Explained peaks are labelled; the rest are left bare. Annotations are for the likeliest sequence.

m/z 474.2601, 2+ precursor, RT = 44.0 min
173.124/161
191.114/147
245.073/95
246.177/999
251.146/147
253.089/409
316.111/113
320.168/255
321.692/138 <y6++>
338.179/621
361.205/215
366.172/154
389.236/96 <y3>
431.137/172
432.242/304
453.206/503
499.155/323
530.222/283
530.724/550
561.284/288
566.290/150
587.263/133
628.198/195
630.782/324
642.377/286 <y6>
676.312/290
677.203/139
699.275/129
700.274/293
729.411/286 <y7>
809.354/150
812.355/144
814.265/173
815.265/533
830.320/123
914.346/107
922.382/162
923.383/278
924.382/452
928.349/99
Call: AFSPGVLEK (confidence 50%)
Observed mass: 946.506 Da

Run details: Source organism: Pseudomonas phage LUZ19. The peptides come from proteins digested with trypsin. For these measurements the instrument was impact II.